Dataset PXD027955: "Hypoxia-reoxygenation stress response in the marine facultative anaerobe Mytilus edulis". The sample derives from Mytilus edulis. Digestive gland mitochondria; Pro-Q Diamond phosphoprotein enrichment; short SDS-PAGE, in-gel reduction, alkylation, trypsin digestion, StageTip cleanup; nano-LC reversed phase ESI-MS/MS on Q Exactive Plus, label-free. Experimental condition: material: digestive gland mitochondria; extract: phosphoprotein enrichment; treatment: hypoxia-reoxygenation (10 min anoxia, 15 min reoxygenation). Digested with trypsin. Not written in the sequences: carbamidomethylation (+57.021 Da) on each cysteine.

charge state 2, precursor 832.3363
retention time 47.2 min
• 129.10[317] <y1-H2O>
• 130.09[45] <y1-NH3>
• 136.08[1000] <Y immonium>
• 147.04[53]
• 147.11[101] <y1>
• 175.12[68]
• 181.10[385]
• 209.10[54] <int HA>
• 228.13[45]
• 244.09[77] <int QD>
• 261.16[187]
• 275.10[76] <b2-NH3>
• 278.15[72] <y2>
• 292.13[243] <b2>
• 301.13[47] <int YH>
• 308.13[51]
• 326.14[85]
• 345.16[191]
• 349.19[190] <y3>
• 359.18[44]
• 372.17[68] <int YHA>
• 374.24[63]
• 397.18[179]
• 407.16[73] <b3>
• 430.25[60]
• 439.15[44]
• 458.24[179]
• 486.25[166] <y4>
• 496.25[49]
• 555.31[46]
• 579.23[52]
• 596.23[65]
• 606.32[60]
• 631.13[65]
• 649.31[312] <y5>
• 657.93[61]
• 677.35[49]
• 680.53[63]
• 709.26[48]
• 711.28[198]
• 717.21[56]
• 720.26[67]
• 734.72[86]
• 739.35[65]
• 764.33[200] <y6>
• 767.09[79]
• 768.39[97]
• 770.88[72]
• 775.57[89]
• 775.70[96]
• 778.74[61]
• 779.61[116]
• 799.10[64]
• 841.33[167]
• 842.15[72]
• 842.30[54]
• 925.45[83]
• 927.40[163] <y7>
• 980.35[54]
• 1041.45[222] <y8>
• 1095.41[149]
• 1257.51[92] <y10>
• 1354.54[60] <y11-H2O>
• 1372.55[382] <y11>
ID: YQDSENYDYHAMK - secure
PTMs: none
Calculated monoisotopic mass: 1662.6620 Da
Error: -2.4 ppm
Explained intensity: 50%
Species: Mytilus edulis